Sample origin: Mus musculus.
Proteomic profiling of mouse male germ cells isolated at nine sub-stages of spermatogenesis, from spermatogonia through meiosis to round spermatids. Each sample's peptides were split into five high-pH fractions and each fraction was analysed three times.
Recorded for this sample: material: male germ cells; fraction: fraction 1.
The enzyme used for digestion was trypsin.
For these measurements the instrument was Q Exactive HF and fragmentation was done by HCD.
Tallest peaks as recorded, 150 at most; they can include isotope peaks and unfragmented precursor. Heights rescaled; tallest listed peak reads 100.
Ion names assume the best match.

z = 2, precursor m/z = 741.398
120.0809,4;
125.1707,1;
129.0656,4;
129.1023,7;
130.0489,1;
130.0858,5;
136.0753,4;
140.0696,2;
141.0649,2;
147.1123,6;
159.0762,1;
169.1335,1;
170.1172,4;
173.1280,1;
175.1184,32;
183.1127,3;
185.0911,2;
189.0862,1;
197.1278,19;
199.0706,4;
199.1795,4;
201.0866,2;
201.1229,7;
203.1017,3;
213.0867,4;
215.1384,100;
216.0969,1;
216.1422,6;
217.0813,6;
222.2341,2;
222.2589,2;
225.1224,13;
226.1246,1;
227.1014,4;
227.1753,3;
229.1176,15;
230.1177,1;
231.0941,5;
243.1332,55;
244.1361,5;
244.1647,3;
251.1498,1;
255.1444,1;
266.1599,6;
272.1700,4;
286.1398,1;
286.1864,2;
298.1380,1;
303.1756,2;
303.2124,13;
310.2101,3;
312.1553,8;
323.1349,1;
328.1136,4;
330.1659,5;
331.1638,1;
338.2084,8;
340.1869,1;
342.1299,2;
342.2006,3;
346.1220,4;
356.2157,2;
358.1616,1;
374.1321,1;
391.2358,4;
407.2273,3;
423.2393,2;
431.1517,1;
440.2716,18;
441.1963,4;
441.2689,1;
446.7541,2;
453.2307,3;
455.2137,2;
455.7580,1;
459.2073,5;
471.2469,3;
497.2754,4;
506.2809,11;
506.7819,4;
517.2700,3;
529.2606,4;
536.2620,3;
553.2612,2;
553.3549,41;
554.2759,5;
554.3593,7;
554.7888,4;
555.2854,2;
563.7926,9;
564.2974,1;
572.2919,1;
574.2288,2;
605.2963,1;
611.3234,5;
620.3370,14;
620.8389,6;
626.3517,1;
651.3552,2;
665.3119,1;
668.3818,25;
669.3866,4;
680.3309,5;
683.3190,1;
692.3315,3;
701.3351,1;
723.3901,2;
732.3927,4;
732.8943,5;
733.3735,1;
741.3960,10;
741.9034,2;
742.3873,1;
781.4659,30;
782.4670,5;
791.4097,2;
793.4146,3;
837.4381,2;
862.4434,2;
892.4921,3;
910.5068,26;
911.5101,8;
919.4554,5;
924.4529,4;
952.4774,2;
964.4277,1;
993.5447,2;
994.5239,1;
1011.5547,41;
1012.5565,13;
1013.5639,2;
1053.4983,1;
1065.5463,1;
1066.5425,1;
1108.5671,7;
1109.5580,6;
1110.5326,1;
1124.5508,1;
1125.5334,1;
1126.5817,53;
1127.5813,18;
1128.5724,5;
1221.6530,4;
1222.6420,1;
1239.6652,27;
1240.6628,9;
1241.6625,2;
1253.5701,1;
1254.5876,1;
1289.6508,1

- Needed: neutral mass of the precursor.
  The calculation (m/z − 1.00728) × 2 returns 1480.781 Da.

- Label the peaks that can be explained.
  y1 +R = 175.1184, y2 +K = 303.2124, y3 +H = 440.2716, y4 +L = 553.3549, y5 +D = 668.3818, y6 +L = 781.4659, y6²⁺ = 391.2358, y7 +E = 910.5068, y7²⁺ = 455.7580, y8 +T = 1011.5547, y8²⁺ = 506.2809, y9 +D = 1126.5817, y9²⁺ = 563.7926, y10 +L = 1239.6652, y10²⁺ = 620.3370, b2 +EL = 243.1332, b3 +L = 356.2157, b4 +D = 471.2469, b5 +T = 572.2919, b6 +E = 701.3351, y2-NH3 = 286.1864, y5-NH3 = 651.3552, y7-H2O = 892.4921, y7-H2O²⁺ = 446.7541, y8-H2O = 993.5447, y8-NH3 = 994.5239, y8-H2O²⁺ = 497.2754, y9-H2O = 1108.5671, y9-H2O²⁺ = 554.7888, y10-H2O = 1221.6530, b2-H2O = 225.1224, b3-H2O = 338.2084, b4-H2O = 453.2307, b5-H2O = 554.2759, b6-H2O = 683.3190, a2 = 215.1384, p-H2O²⁺ = 732.3927, p²⁺ = 741.3960, internal-DT-CO = 189.0862, internal-DT-H2O = 199.0706, internal-LL-CO = 199.1795, internal-LD-CO = 201.1229, internal-DT = 217.0813, internal-LL = 227.1753, internal-LD = 229.1176, internal-LH = 251.1498, internal-HK = 266.1599, internal-LDT-H2O = 312.1553, internal-DTE-H2O = 328.1136, internal-LDT = 330.1659, internal-LLD = 342.2006, internal-DTE = 346.1220, internal-ELD = 358.1616, internal-LDTE = 459.2073, a2+i = 216.1422, b2-H2O+i = 226.1246, b2+i = 244.1361, y8²⁺+i = 506.7819, y4+i = 554.3593, y9-H2O²⁺+i = 555.2854, y9²⁺+i = 564.2974, y10²⁺+i = 620.8389, y5+i = 669.3866, p-H2O²⁺+i = 732.8943, p²⁺+i = 741.9034, y6+i = 782.4670, y7+i = 911.5101, y8+i = 1012.5565, y8+2i = 1013.5639, y9+i = 1127.5813, y10+i = 1240.6628, y10+2i = 1241.6625

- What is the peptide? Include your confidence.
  {"ELLDTELDLHKR": "99%"}

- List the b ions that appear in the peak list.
  b2, b3, b4, b5 and b6.

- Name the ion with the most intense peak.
  For m/z 215.1384, the assignment is a2: the first 2 residues (EL), charge 1+, minus CO.